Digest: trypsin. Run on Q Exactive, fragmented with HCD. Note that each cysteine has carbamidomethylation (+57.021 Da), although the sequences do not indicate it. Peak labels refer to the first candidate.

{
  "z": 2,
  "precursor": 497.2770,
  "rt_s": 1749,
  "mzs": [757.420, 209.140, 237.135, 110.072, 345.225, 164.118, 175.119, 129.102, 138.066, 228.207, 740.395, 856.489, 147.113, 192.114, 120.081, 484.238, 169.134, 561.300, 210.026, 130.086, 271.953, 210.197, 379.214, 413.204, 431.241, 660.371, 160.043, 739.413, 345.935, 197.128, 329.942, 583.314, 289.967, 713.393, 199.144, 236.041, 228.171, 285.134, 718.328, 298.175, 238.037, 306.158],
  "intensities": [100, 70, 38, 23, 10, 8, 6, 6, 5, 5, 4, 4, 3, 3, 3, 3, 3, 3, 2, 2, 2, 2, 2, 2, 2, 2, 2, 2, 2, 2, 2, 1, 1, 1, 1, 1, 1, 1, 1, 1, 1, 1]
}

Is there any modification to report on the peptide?
Nope.

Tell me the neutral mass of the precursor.
Mass (neutral) 992.539 Da, computed as (m/z − 1.00728) × 2.

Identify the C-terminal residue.
Arginine [R].

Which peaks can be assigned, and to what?
y1+ +R 175.119, y3+ +AV 345.225, y5+ +TD 561.300, y6+ +V 660.371, y7+ +P 757.420, y7++ 379.214, y8+ +V 856.489, b2+ +HV 237.135, y7-H2O+ 739.413, y7-NH3+ 740.395, a2+ 209.140, VP-CO internal 169.134, VP internal 197.128, PVT internal 298.175, PVTD internal 413.204, PVTDA internal 484.238, imm. H 110.072

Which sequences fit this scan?
HVPVTDAVR [almost certain, 99%]

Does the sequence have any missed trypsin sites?
Zero.

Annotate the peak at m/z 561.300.
The peak at m/z 561.300 is assigned to y5+, which represents the last 5 residues (TDAVR), charge 1+.